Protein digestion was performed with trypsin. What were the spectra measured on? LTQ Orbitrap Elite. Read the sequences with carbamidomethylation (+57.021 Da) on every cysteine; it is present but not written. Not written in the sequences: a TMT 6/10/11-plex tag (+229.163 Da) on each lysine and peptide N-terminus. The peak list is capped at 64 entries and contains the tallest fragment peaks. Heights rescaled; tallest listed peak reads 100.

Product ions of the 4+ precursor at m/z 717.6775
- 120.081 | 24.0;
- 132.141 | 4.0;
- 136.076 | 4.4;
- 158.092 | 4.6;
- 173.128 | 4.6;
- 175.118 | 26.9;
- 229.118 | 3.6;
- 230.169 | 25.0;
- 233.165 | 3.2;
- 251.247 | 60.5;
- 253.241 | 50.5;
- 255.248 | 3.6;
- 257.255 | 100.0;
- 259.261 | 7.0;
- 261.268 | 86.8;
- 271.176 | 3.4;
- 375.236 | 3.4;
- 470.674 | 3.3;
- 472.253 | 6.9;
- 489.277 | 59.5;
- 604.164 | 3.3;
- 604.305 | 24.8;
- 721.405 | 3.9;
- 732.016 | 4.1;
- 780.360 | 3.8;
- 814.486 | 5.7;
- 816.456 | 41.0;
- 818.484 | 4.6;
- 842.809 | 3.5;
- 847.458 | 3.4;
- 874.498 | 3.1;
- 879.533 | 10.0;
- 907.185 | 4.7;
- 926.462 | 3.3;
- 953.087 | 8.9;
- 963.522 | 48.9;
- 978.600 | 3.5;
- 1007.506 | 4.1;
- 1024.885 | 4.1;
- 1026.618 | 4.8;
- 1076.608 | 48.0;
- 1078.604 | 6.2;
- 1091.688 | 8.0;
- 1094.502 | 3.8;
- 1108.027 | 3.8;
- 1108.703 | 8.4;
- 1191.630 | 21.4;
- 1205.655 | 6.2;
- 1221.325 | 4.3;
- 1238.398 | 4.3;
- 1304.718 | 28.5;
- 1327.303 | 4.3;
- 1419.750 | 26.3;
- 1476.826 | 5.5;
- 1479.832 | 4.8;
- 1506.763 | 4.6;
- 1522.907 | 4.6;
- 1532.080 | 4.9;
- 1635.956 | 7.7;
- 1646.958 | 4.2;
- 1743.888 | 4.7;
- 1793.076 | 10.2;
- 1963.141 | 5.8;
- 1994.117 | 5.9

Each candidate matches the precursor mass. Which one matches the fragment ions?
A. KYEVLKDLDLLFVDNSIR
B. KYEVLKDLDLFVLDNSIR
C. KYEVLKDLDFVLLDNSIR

B. The matched b and y ions number 13 for A, 15 for B and 11 for C.

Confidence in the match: 0.99
Fragment matches: 120.081: immonium F | 136.076: immonium Y | 158.092: y1-NH3 | 175.118: y1 | 229.118: internal-EV | 230.169: intact tag | 271.176: y2-NH3 | 375.236: y3 | 472.253: y4-NH3 | 489.277: y4 | 604.305: y5 | 816.456: y7 | 879.533: b3 | 953.087: b10 2+ | 963.522: y8 | 978.600: b4 | 1026.618: b11 2+ | 1076.608: y9 | 1091.688: b5 | 1191.630: y10 | 1304.718: y11 | 1419.750: y12